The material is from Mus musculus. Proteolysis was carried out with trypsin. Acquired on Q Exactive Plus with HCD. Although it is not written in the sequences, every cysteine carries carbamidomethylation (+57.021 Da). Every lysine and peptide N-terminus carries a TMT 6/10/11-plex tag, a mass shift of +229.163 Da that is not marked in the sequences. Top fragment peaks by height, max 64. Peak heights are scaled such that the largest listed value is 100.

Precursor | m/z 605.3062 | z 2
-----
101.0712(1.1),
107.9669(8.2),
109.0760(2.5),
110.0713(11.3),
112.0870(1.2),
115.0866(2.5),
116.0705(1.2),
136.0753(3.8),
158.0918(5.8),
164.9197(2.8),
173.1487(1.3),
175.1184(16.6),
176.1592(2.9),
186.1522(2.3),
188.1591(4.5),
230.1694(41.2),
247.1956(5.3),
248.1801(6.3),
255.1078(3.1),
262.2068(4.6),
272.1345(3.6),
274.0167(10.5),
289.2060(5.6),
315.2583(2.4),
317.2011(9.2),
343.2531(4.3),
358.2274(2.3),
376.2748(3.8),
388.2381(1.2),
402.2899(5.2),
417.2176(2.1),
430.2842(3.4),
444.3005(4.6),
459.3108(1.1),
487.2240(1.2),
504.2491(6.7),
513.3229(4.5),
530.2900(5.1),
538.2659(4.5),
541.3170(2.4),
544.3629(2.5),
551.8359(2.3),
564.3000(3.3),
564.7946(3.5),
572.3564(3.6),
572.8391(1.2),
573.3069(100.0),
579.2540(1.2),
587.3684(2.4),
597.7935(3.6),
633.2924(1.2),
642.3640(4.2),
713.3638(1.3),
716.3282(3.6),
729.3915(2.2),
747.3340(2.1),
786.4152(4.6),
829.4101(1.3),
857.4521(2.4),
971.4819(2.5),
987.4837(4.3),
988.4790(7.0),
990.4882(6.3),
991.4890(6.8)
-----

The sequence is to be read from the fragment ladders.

Given a precursor m/z of 605.3062 and a charge of 2+, the neutral mass equals 1208.598 Da.

Reading from the C-terminal end, the y series starts at water plus a proton (19.018):
y1 175.1184: +156.1006 = R
y? 417.2176: +242.0992 = a gap (could be N + Q, in either order)
y? 504.2491: +87.0315 = S
y? 633.2924: +129.0433 = E
From the last y ion to the intact peptide (MH+): 576.31 = unidentified residues

b series, read from the N-terminus, starting from a proton (1.007):
b1 317.2011: +316.1938 = S with the terminal +229.16
b2 430.2842: +113.0831 = L/I

b 430.2842 plus y 633.2924 differs from the neutral mass plus two protons by 147.04 = M(+15.99)

Together the steps give SLM(+15.99)ES{242.0992}R, with each open stretch written as its mass. Read L as L or I.

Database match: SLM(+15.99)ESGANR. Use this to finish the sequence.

242.0992 = GAN (calculated 242.102)
Whole peptide: calculated 1208.602 Da, measured 1208.598.

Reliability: near certain
Annotation:
  175.1184 y1
  417.2176 y4
  504.2491 y5
  633.2924 y6
  317.2011 b1
  430.2842 b2
  158.0918 y1-NH3
  272.1345 y2-NH3
  487.2240 y5-NH3
  716.3282 y7-CH4SO
  829.4101 y8-CH4SO
  513.3229 b3-CH4SO
  642.3640 b4-CH4SO
  729.3915 b5-CH4SO
  786.4152 b6-CH4SO
  857.4521 b7-CH4SO
  289.2060 a1
  402.2899 a2
  573.3069 parent-CH4SO^2
  112.0870 immonium R-NH3
  230.1694 cleaved tag